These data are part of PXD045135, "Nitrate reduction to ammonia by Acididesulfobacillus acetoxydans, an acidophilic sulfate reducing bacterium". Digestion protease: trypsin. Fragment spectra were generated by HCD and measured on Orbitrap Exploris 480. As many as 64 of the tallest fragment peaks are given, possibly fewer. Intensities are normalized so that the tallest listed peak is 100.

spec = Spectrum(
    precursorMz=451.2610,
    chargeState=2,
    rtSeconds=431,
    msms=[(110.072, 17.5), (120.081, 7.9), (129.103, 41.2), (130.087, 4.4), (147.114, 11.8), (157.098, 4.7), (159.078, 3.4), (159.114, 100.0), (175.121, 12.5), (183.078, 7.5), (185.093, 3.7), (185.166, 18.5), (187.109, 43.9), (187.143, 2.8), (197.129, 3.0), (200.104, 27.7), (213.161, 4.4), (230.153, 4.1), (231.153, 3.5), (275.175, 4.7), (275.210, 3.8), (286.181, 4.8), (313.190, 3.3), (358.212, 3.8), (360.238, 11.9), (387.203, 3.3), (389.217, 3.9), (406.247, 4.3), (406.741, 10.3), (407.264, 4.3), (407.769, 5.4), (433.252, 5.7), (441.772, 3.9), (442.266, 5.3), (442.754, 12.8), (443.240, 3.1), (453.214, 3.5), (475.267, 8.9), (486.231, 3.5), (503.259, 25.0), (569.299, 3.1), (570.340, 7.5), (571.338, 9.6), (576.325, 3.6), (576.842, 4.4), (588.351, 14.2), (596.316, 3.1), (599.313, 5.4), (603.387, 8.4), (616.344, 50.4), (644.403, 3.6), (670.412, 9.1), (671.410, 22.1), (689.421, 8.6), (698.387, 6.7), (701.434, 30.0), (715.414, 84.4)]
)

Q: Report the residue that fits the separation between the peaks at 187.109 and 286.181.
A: Observed difference: 99.072. Matching residue: valine (V). Residue mass: 99.068.

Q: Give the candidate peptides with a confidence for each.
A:
1) SVVLNNGAK - confident

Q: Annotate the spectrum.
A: 159.114 = a_2, 715.414 = y_7, 616.344 = y_6, 187.109 = b_2, 129.103 = y_1-H2O, 503.259 = y_5, 185.166 = internal-VL-CO, 442.754 = precursor-NH3++, 147.114 = y_1, 698.387 = y_7-NH3, 599.313 = y_6-NH3, 286.181 = b_3, 275.175 = y_3, 213.161 = internal-VL, 130.087 = y_1-NH3, 389.217 = y_4, 358.212 = y_7++, 486.231 = y_5-NH3

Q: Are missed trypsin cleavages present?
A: Zero.

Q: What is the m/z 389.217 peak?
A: m/z 389.217 = y_4; the last 4 residues (NGAK), charge 1+.

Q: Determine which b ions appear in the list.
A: b2 and b3.